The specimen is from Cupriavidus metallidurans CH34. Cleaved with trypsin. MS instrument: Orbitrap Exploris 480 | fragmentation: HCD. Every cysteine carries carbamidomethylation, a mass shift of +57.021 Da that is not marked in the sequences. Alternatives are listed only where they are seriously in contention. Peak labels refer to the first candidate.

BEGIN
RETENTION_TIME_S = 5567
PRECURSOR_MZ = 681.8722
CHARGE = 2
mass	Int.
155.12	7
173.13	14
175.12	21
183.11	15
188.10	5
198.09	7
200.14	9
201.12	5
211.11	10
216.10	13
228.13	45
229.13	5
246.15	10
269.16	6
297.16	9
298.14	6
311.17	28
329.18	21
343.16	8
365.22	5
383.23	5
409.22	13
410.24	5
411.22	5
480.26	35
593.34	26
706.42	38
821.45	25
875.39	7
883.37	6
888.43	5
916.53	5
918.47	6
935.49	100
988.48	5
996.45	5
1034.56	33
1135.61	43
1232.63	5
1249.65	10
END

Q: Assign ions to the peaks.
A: y1 = 175.12 | y2 = 246.15 | y3 = 409.22 | y4 = 480.26 | y5 = 593.34 | y6 = 706.42 | y7 = 821.45 | y8 = 935.49 | y9 = 1034.56 | y10 = 1135.61 | y11 = 1249.65 | b2 = 228.13 | b3 = 329.18 | y8-NH3 = 918.47 | y11-NH3 = 1232.63 | b2-NH3 = 211.11 | b3-H2O = 311.17 | b4-H2O = 410.24 | a2 = 200.14 | internal-TV-CO = 173.13 | internal-TV-H2O = 183.11 | internal-NT-CO = 188.10 | internal-NT-H2O = 198.09 | internal-TV = 201.12 | internal-NT = 216.10 | internal-NDL = 343.16

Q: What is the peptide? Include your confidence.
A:
1. INTVNDLIAYAR	99%